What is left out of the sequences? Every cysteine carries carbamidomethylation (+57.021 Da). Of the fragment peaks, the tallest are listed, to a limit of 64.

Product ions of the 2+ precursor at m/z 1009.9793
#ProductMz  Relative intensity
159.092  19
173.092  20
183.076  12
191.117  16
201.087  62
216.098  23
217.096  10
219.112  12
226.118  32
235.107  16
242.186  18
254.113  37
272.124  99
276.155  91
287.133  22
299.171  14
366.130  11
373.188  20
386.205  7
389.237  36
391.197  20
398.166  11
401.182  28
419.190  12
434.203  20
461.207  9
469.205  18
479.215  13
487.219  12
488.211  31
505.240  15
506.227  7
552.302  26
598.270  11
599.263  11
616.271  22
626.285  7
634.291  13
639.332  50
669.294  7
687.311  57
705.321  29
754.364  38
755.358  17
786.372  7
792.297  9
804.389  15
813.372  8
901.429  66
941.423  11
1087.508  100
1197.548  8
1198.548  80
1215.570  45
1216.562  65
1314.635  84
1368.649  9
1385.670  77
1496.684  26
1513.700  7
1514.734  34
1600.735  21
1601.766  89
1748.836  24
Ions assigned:
| m/z | ion |
|---|---|
| 159.092 | imm W |
| 173.092 | a2 |
| 183.076 | b2-H2O |
| 191.117 | internal-AF-CO |
| 201.087 | b2 |
| 216.098 | internal-SQ |
| 217.096 | internal-FS-H2O |
| 219.112 | internal-AF |
| 235.107 | internal-FS |
| 242.186 | internal-LK |
| 254.113 | b3-H2O |
| 272.124 | b3 |
| 276.155 | y2 |
| 287.133 | internal-SQA |
| 299.171 | internal-QAV |
| 366.130 | internal-DSY |
| 386.205 | internal-SQAV |
| 389.237 | y3 |
| 391.197 | a4 |
| 401.182 | b4-H2O |
| 419.190 | b4 |
| 434.203 | internal-AFSQ |
| 479.215 | internal-DSYL |
| 488.211 | b5-H2O |
| 506.227 | b5 |
| 552.302 | y4 |
| 616.271 | b6-H2O |
| 634.291 | b6 |
| 639.332 | y5 |
| 687.311 | b7-H2O |
| 705.321 | b7 |
| 754.364 | y6 |
| 786.372 | b8-H2O |
| 804.389 | b8 |
| 901.429 | y7 |
| 1087.508 | y8 |
| 1197.548 | y9-H2O |
| 1198.548 | y9-NH3 |
| 1215.570 | y9 |
| 1216.562 | y9 M+1 |
| 1314.635 | y10 |
| 1368.649 | y11-NH3 |
| 1385.670 | y11 |
Call: EAAFSQAVQWFDSYLKE
Assignment confidence: very high
Modified residues: none | Calculated monoisotopic mass: 2017.9422 Da | Precursor error: +0.9 ppm | Bond coverage: 14 of 16 | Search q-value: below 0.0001 | Protein match: Dienelactone hydrolase domain-containing protein (SMACR_09573, A0A8S8Z9P7)

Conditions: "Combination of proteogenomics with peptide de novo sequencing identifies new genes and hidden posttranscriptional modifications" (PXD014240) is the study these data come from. Organism: Sordaria macrospora. Recorded for this sample: strain: R19027 (wild type); genotype: wild type; genome: PRJNA391581; material: mycelium; time: 7 days; medium: BMM liquid medium; method: trypsin digestion, pH 8. Digested with trypsin.